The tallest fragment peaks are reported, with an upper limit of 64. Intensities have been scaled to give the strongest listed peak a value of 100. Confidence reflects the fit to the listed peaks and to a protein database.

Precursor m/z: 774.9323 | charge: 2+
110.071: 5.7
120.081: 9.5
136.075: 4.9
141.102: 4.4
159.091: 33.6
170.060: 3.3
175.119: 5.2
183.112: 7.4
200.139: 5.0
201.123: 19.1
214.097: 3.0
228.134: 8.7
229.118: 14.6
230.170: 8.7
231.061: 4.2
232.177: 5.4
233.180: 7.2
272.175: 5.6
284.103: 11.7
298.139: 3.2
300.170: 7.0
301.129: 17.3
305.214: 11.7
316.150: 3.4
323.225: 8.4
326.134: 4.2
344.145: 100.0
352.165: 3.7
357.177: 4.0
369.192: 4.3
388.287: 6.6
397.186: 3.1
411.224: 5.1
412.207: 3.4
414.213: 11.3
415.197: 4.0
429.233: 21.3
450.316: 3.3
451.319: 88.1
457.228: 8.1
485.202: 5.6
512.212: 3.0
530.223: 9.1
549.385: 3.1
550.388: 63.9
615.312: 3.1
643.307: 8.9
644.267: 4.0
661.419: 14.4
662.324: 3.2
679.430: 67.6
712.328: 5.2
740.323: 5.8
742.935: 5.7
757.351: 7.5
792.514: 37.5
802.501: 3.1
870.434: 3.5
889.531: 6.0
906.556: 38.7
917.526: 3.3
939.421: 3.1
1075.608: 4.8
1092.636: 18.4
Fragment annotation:
159.091 immonium W
200.139 int. NL-CO
201.123 a2
228.134 int. NL
229.118 b2
231.061 int. DD
272.175 int. IW-CO
300.170 int. IW
301.129 int. WN
305.214 whole tag
316.150 a3
326.134 b3-H2O
344.145 b3
357.177 int. NLE
414.213 int. IWN
415.197 int. DIW
429.233 a4
451.319 y1
457.228 b4
530.223 int. DDIW
550.388 y2
615.312 a5
643.307 b5
661.419 y3-H2O
679.430 y3
740.323 b6-NH3
757.351 b6
792.514 y4
870.434 b7
889.531 y5-NH3
906.556 y5
1075.608 y6-NH3
1092.636 y6
Top hit: IDDIWNLEVK(tmtpro) - 99%
Modified residues: a TMTpro tag on K10
Elemental formula: C65[13C]7H114N14[15N]2O21
Error: -1.3 ppm
Intensity explained: 81%
Bonds covered: 8 of 9
Source protein: Apolipoprotein B-100 (APOB, P04114)
Residues: 3538-3547
Protein's organism: Homo sapiens
Measured neutral mass: 1547.850 Da
Order taken from the database: I1-D2

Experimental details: The material is from Homo sapiens. Proteins were cut into peptides with trypsin. Spectra from Orbitrap Exploris 480, fragmentation method HCD.